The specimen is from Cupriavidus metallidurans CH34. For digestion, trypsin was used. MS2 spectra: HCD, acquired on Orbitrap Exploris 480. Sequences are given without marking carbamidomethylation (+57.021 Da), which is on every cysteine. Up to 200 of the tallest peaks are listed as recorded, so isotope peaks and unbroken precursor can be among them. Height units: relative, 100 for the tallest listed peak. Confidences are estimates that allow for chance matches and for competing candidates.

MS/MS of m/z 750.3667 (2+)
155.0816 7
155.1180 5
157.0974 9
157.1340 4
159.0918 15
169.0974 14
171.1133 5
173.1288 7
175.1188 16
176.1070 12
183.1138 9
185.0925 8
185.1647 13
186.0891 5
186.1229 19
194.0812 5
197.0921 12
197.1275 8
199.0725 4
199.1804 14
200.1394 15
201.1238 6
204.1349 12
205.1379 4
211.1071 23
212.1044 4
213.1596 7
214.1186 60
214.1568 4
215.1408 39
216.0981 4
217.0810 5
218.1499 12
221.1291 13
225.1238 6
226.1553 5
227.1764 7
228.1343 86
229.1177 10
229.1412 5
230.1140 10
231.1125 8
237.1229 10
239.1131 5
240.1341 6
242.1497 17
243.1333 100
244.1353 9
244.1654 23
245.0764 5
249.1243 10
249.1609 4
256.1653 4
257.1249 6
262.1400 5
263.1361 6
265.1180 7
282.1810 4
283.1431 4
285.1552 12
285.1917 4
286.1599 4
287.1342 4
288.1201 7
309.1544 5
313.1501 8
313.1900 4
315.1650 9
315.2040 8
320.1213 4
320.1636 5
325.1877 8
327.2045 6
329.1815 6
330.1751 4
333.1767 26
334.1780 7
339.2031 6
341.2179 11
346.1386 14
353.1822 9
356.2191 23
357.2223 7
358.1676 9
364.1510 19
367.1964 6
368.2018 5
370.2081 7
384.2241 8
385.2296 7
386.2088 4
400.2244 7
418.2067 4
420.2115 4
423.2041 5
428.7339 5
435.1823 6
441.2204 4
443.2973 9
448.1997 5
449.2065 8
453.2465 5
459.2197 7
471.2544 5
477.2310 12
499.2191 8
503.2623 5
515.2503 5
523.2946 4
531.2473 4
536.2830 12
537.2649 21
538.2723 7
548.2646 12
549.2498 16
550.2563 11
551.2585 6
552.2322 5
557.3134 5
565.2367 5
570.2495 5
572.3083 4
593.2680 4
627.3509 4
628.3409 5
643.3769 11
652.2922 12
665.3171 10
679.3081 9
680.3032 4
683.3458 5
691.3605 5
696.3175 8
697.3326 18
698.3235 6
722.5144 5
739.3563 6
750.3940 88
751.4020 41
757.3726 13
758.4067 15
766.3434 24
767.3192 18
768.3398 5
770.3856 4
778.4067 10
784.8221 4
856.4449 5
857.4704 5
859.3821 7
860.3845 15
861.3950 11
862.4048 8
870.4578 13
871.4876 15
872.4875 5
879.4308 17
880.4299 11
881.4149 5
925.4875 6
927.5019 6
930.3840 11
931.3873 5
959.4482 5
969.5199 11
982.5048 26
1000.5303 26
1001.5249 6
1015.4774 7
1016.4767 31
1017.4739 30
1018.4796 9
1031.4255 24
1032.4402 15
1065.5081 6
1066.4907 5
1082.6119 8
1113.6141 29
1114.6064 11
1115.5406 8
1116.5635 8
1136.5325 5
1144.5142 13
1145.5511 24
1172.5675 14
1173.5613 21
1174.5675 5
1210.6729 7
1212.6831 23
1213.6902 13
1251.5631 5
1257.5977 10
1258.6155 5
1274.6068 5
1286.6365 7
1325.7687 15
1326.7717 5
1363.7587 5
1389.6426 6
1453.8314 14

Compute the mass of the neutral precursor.
Neutral mass: 1498.719 Da; formula: (m/z − 1.00728) × 2.

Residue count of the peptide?
It has 13 residues.

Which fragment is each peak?
218.15 [y2 +AK] | 333.18 [y3 +D] | 537.26 [y5 +GF] | 652.29 [y6 +D] | 767.32 [y7 +D] | 930.38 [y8 +Y] | 1031.43 [y9 +T] | 1144.51 [y10 +L] | 1257.60 [y11 +L] | 243.13 [b2 +IE] | 356.22 [b3 +L] | 200.14 [y2-H2O] | 201.12 [y2-NH3] | 315.17 [y3-H2O] | 225.12 [b2-H2O] | 215.14 [a2] | 320.12 [internal-DGF] | 244.14 [b2 iso1] | 334.18 [y3 iso1] | 357.22 [b3 iso1] | 538.27 [y5 iso1] | 931.39 [y8 iso1]

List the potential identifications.
IELLTYDDGFDAK - 99%
Another precursor seems to contribute: FTDAWLSMAGSADK (2+), giving 249.12 [b2] | 262.14 [y2] | 364.15 [b3] | 420.21 [y4] | 477.23 [y5] | 548.26 [y6] | 679.31 [y7] | 766.34 [y8] | 1065.51 [y10] | 1136.53 [y11] | 1251.56 [y12]